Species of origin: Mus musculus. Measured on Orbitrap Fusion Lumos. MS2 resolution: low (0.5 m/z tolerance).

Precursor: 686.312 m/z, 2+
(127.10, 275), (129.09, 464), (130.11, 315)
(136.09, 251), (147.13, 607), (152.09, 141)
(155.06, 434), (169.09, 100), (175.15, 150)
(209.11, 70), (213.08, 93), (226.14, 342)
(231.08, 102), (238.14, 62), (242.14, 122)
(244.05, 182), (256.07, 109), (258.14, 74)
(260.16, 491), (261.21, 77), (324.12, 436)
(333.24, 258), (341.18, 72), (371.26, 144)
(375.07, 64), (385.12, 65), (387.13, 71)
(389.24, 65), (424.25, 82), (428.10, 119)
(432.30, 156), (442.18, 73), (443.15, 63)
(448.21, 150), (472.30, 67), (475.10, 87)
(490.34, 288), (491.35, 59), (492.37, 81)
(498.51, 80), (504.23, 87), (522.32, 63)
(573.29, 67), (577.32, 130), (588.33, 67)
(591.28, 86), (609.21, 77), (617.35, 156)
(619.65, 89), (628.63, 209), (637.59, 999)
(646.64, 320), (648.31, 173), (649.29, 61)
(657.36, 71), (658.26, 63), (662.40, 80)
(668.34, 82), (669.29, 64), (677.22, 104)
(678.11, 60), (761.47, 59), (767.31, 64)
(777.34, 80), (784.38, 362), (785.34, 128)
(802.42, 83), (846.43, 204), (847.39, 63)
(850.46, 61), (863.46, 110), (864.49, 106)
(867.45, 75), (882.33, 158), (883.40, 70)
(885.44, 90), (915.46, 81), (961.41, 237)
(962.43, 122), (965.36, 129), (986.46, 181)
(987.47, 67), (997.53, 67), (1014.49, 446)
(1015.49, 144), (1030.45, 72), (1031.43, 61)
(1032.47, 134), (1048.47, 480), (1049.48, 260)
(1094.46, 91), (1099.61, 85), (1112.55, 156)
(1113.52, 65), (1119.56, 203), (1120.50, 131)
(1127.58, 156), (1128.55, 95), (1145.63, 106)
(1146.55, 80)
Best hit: RS[+79.9663]PTSTGDTELK [0.90]
Modified residues: phosphorylation on S2
Calculated mass: 1370.6079 Da
Bond coverage: 9 of 11
Taxon: Mus musculus
Neutral mass: 1370.609 Da
Marked peaks: 129.09: a1+ | 147.13: y1+ | 226.14: b2-H3PO4+ | 242.14: y2-H2O+ | 260.16: y2+ | 324.12: b2+ | 371.26: y3-H2O+ | 389.24: y3+ | 424.25: b4-H3PO4+ | 472.30: y4-H2O+ | 490.34: y4+ | 491.35: y4+ isotope | 492.37: b9++ | 504.23: b4-H2O+ | 522.32: b4+ | 588.33: y5-NH3+ | 591.28: b5-H2O+ | 609.21: b5+ | 637.59: precursor-H3PO4++ | 662.40: y6+ | 669.29: b7-H3PO4+ | 677.22: precursor-H2O++ | 767.31: b7+ | 784.38: b8-H3PO4+ | 785.34: b8-H3PO4+ isotope | 850.46: y8+ | 882.33: b8+ | 883.40: b8+ isotope | 885.44: b9-H3PO4+ | 965.36: b9-H2O+ | 1014.49: b10-H3PO4+ | 1015.49: b10-H3PO4+ isotope | 1030.45: y10-H2O+ | 1048.47: y10+ | 1049.48: y10+ isotope | 1094.46: b10-H2O+ | 1112.55: b10+ | 1113.52: b10+ isotope | 1127.58: b11-H3PO4+ | 1128.55: b11-H3PO4+ isotope